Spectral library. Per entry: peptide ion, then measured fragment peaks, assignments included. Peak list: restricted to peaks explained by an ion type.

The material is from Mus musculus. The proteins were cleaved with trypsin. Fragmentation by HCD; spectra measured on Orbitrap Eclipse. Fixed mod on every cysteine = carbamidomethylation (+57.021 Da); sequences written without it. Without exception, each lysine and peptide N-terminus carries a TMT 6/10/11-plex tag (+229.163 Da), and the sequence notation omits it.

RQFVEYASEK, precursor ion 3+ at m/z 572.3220
120.081 / 24% = imm F
136.076 / 64% = imm Y
193.639 / 7% = b1^2
230.170 / 100% = tag ion
257.668 / 14% = b2^2
331.203 / 20% = b3^2
376.276 / 64% = y1
380.737 / 12% = b4^2
386.271 / 16% = b1
445.258 / 75% = b5^2
487.308 / 7% = y2-18
497.303 / 46% = b2-17
505.318 / 30% = y2
514.330 / 5% = b2
526.790 / 21% = b6^2
562.309 / 9% = b7^2
574.340 / 6% = y3-18
592.350 / 68% = y3
633.403 / 10% = a3
644.372 / 54% = b3-17
661.398 / 12% = b3
663.387 / 47% = y4
732.471 / 13% = a4
743.440 / 23% = b4-17
760.466 / 12% = b4
826.450 / 22% = y5
861.514 / 21% = a5
872.482 / 34% = b5-17
889.508 / 40% = b5
955.492 / 10% = y6
1024.576 / 10% = a6
1035.545 / 6% = b6-17
1052.572 / 9% = b6
1311.687 / 7% = y9-18
Match probability: 99%

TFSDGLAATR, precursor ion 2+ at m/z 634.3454
112.087 / 3% = imm R-17
120.081 / 8% = imm F
158.092 / 9% = y1-17
175.119 / 27% = y1
230.170 / 100% = tag ion
242.150 / 4% = internal-GLA
259.140 / 8% = y2-17
303.223 / 8% = a1
330.177 / 2% = y3-17
331.218 / 17% = b1
347.204 / 3% = y3
478.286 / 5% = b2
565.319 / 4% = b3
588.346 / 41% = y6
680.345 / 18% = b4
703.374 / 3% = y7
737.366 / 30% = b5
790.405 / 5% = y8
822.455 / 10% = a6
850.450 / 16% = b6
921.487 / 12% = b7
937.472 / 6% = y9
992.522 / 3% = b8
Match probability: 99%

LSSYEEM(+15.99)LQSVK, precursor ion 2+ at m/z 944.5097
136.076 / 8% = imm Y
230.170 / 100% = tag ion
315.259 / 13% = a1
343.254 / 22% = b1
376.275 / 26% = y1
430.286 / 7% = b2
475.343 / 5% = y2
489.323 / 4% = a3
517.317 / 8% = b3
562.375 / 6% = y3
652.385 / 5% = a4
680.381 / 4% = b4
690.433 / 3% = y4
781.427 / 3% = a5
809.422 / 8% = b5
910.469 / 3% = a6
938.464 / 6% = b6
1021.501 / 2% = b7-64
Match probability: 99%